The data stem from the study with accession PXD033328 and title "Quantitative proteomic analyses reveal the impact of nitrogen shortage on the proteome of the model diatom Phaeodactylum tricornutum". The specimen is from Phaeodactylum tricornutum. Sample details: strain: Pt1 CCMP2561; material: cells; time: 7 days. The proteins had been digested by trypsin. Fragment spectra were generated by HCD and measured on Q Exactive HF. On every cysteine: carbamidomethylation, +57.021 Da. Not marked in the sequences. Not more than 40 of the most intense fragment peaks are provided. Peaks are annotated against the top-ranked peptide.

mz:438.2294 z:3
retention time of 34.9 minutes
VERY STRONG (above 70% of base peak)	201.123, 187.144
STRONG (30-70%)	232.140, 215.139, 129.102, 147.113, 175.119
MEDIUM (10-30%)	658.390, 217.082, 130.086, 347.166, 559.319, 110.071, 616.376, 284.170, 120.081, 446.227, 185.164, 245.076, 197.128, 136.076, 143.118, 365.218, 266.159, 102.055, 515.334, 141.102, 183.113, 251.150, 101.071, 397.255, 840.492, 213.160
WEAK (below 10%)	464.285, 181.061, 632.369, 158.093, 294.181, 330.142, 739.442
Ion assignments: 147.113 [y1], 284.170 [y2], 397.255 [y3], 739.442 [y6], 840.492 [y7], 129.102 [y1-H2O], 130.086 [y1-NH3], 266.159 [y2-H2O], 201.123 [a2], 101.071 [Q immonium], 102.055 [E immonium], 110.071 [H immonium]
Potential peptides: {"DLDETTQILHK": "near certain, 99%"}
Elemental formula: C56H93N15O21
Calculated monoisotopic mass: 1311.6670 Da
Precursor error: -0.5 ppm
Share of listed intensity explained: 33%
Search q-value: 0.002
Residues whose order the peaks leave open: D1-E4, T6-I8